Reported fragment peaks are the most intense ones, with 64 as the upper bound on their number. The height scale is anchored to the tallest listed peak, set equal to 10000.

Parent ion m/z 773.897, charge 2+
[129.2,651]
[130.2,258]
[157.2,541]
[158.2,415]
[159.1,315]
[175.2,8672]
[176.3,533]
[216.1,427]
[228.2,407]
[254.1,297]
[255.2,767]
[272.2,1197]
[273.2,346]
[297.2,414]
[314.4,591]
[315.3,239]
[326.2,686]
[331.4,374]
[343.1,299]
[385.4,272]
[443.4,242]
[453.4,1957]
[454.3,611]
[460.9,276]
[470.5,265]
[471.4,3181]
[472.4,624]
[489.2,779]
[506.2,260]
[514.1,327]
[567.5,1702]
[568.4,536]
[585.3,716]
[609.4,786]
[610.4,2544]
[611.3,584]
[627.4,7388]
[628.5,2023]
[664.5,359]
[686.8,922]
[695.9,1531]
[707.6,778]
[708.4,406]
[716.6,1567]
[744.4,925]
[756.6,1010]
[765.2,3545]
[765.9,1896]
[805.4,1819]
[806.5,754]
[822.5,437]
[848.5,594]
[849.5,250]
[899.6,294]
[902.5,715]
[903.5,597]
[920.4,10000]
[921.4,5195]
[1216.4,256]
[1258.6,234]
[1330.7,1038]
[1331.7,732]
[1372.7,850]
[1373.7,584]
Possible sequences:
- DRAYWLDPAQRR (prob. 99%)
Modified residues: none
Calculated monoisotopic mass: 1545.7801 Da
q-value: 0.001
Fragment annotation:
b7+: 920.4
y1+: 175.2
y5+: 627.4
b7+ 13C: 921.4
parent-H2O++: 765.2
y5-NH3+: 610.4
y5+ 13C: 628.5
b6+: 805.4
y11++: 716.6
b2+: 272.2
b11++: 686.8
b11+: 1372.7
y5-H2O+: 609.4
b4-NH3+: 489.2
b2-NH3+: 255.2
b6+ 13C: 806.5
b7-H2O+: 902.5
b3-NH3+: 326.2
y5-NH3+ 13C: 611.3
b11+ 13C: 1373.7
y1-H2O+: 157.2
y2+: 331.4
W immonium: 159.1
b3+: 343.1
b2-H2O+: 254.1
b4+: 506.2
y10-NH3+: 1258.6

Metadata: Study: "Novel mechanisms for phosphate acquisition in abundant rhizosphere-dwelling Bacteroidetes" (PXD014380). The sample was sourced from Flavobacterium sp. 316. Recorded for this sample: strain: DSM2064 (UW101); treatment: phosphate replete; dose: 1.4 mM KH2PO4; medium: Minimal A medium with glucose. Protease: trypsin. The instrument used was Orbitrap Fusion ETD. Fragment tolerance: 0.5 m/z.